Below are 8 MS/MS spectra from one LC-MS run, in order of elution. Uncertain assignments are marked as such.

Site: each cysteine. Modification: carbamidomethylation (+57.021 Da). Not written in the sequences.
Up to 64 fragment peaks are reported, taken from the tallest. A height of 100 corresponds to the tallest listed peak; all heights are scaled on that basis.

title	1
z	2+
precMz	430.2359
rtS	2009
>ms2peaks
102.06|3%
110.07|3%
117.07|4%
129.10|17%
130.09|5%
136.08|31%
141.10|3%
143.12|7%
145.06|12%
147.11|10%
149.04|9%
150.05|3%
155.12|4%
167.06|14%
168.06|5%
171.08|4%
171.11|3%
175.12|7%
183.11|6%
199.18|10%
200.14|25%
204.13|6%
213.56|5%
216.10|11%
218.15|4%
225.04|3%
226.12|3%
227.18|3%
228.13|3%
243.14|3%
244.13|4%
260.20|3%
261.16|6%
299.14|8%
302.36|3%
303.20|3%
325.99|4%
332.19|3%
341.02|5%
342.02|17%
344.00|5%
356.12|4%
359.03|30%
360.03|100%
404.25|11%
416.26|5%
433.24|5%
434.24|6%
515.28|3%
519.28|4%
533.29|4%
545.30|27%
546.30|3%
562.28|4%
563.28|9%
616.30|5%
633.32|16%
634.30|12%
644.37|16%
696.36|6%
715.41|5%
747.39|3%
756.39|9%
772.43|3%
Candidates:
  SGAVEQLR [very high]
Protein match: Signal recognition particle receptor subunit alpha homolog (SRP101, P32916)
Residues: 438-445
Protein's organism: Saccharomyces cerevisiae
Order not fixed by the main ion series: Q6-L7
Fragment annotation:
y4: 545.30
y5: 644.37
b2: 145.06
b3: 216.10
y1: 175.12
y3: 416.26
y6: 715.41
a2: 117.07
imm E: 102.06
y7: 772.43
Apparently also in the isolation window: YYETVGK [z=2] - y1 147.11, y2 204.13, y3 303.20, y4 404.25, y5 533.29, y6 696.36

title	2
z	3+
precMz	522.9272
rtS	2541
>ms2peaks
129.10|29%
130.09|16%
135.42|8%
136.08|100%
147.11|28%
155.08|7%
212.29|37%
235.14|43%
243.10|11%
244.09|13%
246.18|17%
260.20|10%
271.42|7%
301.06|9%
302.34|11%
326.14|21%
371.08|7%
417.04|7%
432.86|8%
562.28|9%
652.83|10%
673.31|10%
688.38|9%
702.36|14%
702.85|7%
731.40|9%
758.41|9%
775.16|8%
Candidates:
  YVDQDSKEVNEIK [high]
Protein match: DnaJ protein homolog XDJ1 (XDJ1, P39102)
Residues: 41-53
Protein's organism: Saccharomyces cerevisiae
Order not fixed by the main ion series: D3-K7, E8-E11
Fragment annotation:
imm Y: 136.08
a2: 235.14
y1-18: 129.10
y1: 147.11
y1-17: 130.09
y12^2+: 702.36
int DQ: 244.09
y2: 260.20
y11^2+: 652.83
y6: 731.40

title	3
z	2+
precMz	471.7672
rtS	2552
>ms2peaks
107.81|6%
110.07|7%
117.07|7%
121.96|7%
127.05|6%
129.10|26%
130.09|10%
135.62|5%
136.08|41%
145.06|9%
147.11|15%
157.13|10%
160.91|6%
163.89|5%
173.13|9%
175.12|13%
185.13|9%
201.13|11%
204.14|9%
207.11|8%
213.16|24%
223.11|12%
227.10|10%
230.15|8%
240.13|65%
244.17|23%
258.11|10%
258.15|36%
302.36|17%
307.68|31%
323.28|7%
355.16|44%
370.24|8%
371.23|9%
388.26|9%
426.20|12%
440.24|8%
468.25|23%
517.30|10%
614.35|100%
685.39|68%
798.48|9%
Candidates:
  GSIAPEQIK [very high]
Protein match: Nucleoporin NUP157 (NUP157, P40064)
Residues: 1359-1367
Protein's organism: Saccharomyces cerevisiae
Order not fixed by the main ion series: G1-S2, Q7-I8
Fragment annotation:
y5: 614.35
y6: 685.39
b3-18: 240.13
int PEQ: 355.16
b3: 258.15
y5^2+: 307.68
y1-18: 129.10
int PEQI: 468.25
y1: 147.11
int APEQ: 426.20
int SI: 201.13
y4: 517.30
int IA-28: 157.13
y1-17: 130.09
int PE: 227.10
y3-17: 371.23
int SI-28: 173.13
int IA: 185.13
b2: 145.06
y3: 388.26
y3-18: 370.24
a3: 230.15
a2: 117.07
b2-18: 127.05

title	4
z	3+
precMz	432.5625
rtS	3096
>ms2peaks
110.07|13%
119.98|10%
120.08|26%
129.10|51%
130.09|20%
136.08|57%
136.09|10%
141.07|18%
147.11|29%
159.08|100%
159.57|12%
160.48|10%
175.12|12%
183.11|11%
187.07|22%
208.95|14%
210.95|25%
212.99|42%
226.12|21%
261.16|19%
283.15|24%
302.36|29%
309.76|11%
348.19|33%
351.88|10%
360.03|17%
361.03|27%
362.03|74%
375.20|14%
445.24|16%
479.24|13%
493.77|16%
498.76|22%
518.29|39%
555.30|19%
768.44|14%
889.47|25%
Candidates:
  DALNNHLGISNK [very high]
Protein match: Protoporphyrinogen oxidase (HEM14, P40012)
Residues: 457-468
Protein's organism: Saccharomyces cerevisiae
Order not fixed by the main ion series: D1-A2, H6-L7, G8-I9
Fragment annotation:
a2: 159.08
y1-18: 129.10
y5: 518.29
y3: 348.19
y1: 147.11
b2: 187.07
y9^2+: 498.76
y1-17: 130.09
y2: 261.16
y10^2+: 555.30
y7: 768.44
int LNNH: 479.24
imm H: 110.07

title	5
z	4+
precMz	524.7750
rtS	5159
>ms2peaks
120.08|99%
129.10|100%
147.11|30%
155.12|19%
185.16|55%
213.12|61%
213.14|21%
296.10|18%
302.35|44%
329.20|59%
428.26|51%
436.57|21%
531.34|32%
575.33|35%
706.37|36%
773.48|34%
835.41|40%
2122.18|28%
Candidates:
  VILTGHFLHNEEMFVGPR [high]
Protein match: Cytochrome oxidase assembly protein SHY1 (SHY1, P53266)
Residues: 133-150
Protein's organism: Saccharomyces cerevisiae
Order not fixed by the main ion series: V1-E11, G16-R18
Fragment annotation:
imm F: 120.08
y3: 329.20
a2: 185.16
y4: 428.26
y7: 835.41
y6: 706.37
y5: 575.33

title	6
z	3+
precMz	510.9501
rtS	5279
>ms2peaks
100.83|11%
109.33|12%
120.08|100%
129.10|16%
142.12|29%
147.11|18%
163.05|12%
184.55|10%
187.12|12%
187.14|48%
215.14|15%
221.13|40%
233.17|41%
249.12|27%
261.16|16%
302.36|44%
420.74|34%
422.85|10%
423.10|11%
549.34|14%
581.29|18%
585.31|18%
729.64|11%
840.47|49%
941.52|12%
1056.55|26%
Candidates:
  ITFLDTPGHAAFLK [very high]
Protein match: Translation initiation factor IF-2, mitochondrial (IFM1, P25038)
Residues: 196-209
Protein's organism: Saccharomyces cerevisiae
Order not fixed by the main ion series: I1-T2, P7-H9, A10-L13
Fragment annotation:
imm F: 120.08
y8: 840.47
a2: 187.14
int FL-28: 233.17
int TF-28: 221.13
y8^2+: 420.74
int TF: 249.12
y10: 1056.55
int PGHAAF: 581.29
y11^2+: 585.31
y1: 147.11
y1-18: 129.10
int FL: 261.16
b2: 215.14
y5: 549.34
y9: 941.52

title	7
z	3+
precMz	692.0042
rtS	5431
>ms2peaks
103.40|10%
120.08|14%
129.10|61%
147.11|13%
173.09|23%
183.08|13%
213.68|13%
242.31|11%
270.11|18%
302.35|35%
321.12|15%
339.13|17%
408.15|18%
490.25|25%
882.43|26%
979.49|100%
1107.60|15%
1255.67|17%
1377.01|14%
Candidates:
  EASSSVQMFKPPEFSQFK [low]
Fragment annotation:
y8: 979.49
y1-18: 129.10
y7: 882.43
y8^2+: 490.25
a2: 173.09
b3-18: 270.11
y9: 1107.60
imm F: 120.08
y1: 147.11
b2-18: 183.08

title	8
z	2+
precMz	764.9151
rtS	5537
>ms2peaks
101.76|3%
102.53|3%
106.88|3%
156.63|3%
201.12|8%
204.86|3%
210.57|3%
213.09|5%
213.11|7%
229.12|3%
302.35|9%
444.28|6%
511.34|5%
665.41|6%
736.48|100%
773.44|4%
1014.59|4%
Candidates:
  DLSAQQIESISPLK [high]
Protein match: Isoleucine--tRNA ligase, mitochondrial (ISM1, P48526)
Residues: 145-158
Protein's organism: Saccharomyces cerevisiae
Order not fixed by the main ion series: D1-L2, S3-Q5, Q6-I7, E8-I10, S11-K14
Fragment annotation:
a2: 201.12
y4: 444.28
y9: 1014.59
y7: 773.44
b2: 229.12

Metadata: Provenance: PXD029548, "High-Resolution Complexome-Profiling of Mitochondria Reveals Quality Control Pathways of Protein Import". The sample was taken from Saccharomyces cerevisiae. Experimental condition: material: isolated mitochondria; extract: digitonin-solubilised protein complexes, blue native gel slice; fraction: gel slice 113. Cleavage enzyme: trypsin. MS instrument: Orbitrap Exploris 480.